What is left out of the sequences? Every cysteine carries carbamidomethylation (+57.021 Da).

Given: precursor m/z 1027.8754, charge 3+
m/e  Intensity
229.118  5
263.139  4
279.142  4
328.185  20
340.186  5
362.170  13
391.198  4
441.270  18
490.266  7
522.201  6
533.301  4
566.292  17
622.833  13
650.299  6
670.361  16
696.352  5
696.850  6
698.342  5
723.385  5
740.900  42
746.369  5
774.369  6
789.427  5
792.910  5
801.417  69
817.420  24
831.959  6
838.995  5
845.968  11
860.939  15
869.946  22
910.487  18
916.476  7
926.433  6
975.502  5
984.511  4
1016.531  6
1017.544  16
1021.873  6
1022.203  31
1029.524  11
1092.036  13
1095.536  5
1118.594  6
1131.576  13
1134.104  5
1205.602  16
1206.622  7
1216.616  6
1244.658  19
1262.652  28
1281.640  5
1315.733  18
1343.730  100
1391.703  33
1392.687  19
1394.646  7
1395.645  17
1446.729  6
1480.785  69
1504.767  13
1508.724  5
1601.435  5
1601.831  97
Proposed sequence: SVQSSERPLFLVHPIEGSTTVFHSLASR [high]
Elemental formula: C137H217N39O42
Intensity explained: 74%
Cleavages seen: 14 of 27
Taxon: Homo sapiens
Measured neutral mass: 3080.604 Da
Matched peaks:
340.186 → internal PIE
533.301 → y5
566.292 → b10 2+
622.833 → b11 2+
670.361 → y6
696.352 → y13 2+
696.850 → y13 2+ iso1
740.900 → b13 2+
774.369 → b7
789.427 → b14 2+
792.910 → y15-NH3 2+
801.417 → y15 2+
817.420 → y7
845.968 → b15 2+
860.939 → y16-H2O 2+
869.946 → y16 2+
910.487 → b16 2+
984.511 → b9
1017.544 → y9
1021.873 → parent-H2O 3+
1022.203 → parent-NH3 3+
1118.594 → y10
1131.576 → b10
1206.622 → b22 2+
1244.658 → b11
1262.652 → y12
1315.733 → a12
1343.730 → b12
1391.703 → y13
1480.785 → b13
1504.767 → y14
1601.831 → y15

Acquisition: The material is from Homo sapiens. Recorded for this sample: run type: fraction series; strain: MHCC97H; material: cells; health: hepatocellular carcinoma; method: Q Exactive, data-dependent LC-MS/MS; fraction: fraction 18. The technique used to fragment the peptides was HCD.